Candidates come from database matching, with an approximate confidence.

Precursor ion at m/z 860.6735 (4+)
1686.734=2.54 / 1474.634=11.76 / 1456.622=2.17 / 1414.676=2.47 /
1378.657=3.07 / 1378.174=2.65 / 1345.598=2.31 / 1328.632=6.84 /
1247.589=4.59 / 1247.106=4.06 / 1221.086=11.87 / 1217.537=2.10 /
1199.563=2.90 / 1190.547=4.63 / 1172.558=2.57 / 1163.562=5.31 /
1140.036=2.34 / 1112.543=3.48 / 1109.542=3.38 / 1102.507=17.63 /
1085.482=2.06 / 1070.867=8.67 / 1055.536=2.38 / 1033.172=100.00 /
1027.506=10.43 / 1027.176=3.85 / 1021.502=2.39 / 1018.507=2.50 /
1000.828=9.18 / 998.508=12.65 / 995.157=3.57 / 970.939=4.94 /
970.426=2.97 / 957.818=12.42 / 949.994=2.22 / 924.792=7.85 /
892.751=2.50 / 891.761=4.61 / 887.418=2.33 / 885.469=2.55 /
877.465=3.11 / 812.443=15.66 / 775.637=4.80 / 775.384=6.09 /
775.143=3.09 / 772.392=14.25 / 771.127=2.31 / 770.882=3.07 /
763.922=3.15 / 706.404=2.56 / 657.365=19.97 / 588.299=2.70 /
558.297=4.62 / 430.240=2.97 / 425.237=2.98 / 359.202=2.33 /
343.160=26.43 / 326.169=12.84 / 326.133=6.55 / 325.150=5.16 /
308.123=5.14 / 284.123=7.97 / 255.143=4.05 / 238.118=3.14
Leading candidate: NDLPEVVYLTSIRPRPDEQDNTDDVQASPR 99%
Molecular formula: C145H231N43O54; Share of listed intensity explained: 67%; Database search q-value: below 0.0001; Observed mass: 3438.665 Da; Order taken from the database: N1-D2, Y8-D17, N21-T22, S28-R30
Labelled peaks:
| m/z | ion |
|---|---|
| 1033.17 | y(27) 3+ |
| 343.16 | b(3) |
| 657.37 | y(6) |
| 1102.51 | y(10) |
| 772.39 | y(7) |
| 326.17 | int(DLP) |
| 957.82 | y(25) 3+ |
| 1474.63 | y(13) |
| 1000.83 | y(26) 3+ |
| 1070.87 | y(28) 3+ |
| 924.79 | y(24) 3+ |
| 1328.63 | y(23)-NH3 2+ |
| 326.13 | b(3)-NH3 |
| 325.15 | b(3)-H2O |
| 1190.55 | y(21)-NH3 2+ |
| 558.30 | y(5) |
| 891.76 | y(23) 3+ |
| 1247.11 | y(22)-NH3 2+ |
| 255.14 | y(2)-NH3 |
| 425.24 | int(PEVV) |
| 430.24 | y(4) |
| 588.30 | int(PEVVY) |
| 1378.17 | y(24)-NH3 2+ |
| 1140.04 | y(20)-NH3 2+ |
| 359.20 | y(3) |
| 887.42 | y(8) |
| 1345.60 | y(12) |
| 1456.62 | y(13)-H2O |
| 1217.54 | y(11) |
| 1085.48 | y(10)-NH3 |

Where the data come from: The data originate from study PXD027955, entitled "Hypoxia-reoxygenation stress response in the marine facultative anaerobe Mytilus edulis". The origin of the sample is Mytilus edulis. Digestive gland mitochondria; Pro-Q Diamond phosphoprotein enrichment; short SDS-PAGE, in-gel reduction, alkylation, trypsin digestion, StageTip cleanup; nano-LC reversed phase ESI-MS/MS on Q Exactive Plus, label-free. Experimental condition: material: digestive gland mitochondria; extract: phosphoprotein enrichment; treatment: hypoxia-reoxygenation (10 min anoxia, 15 min reoxygenation). Proteolysis was carried out with trypsin.